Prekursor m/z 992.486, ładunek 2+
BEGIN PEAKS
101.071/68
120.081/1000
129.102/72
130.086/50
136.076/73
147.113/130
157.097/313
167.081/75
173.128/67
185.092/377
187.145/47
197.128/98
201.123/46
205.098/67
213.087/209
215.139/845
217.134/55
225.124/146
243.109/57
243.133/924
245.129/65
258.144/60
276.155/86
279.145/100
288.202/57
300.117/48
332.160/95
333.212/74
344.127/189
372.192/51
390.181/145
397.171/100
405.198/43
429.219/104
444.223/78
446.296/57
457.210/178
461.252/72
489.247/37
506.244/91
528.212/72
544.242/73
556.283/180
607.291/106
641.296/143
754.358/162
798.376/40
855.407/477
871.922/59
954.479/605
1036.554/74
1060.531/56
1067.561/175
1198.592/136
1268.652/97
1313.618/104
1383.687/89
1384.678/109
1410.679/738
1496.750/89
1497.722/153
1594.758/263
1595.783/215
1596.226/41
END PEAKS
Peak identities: 147.113 is y1, 276.155 is y2, 405.198 is y3, 506.244 is y4, 607.291 is y5, 754.358 is y6, 855.407 is y7, 954.479 is y8, 1067.561 is y9, 1198.592 is y10, 1313.618 is y11, 1410.679 is y12, 1497.722 is y13, 1594.758 is y14, 243.133 is b2, 129.102 is y1-H2O, 130.086 is y1-NH3, 258.144 is y2-H2O, 225.124 is b2-H2O, 372.192 is b3-H2O, 556.283 is b5-H2O, 215.139 is a2, 157.097 is int. PS-CO, 167.081 is int. PS-H2O, 173.128 is int. VT-CO, 185.092 is int. PS, 201.123 is int. VT, 213.087 is int. PD, 217.134 is int. FP-CO, 245.129 is int. FP, 300.117 is int. SPD, 332.160 is int. FPS, 344.127 is int. PDM, 397.171 is int. PSPD, 457.210 is int. PDMI, 528.212 is int. PSPDM, 641.296 is int. PSPDMI, 120.081 is imm(F)
Possible sequences:
#1 ELFPSPDMIVTFTTEEK (near certain)
PTMs: none; Chemical formula: C90H138N18O30S; Theoretical neutral mass: 1982.9547 Da; Intensity explained: 81%; Protein: Arabinose metabolism transcriptional repressor (araR, P96711)

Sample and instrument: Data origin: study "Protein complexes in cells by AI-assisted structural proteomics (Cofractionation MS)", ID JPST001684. Organism: Bacillus subtilis subsp. subtilis str. 168. Sample details: strain: 168. Enzyme used for proteolysis: trypsin. MS instrument: Q Exactive.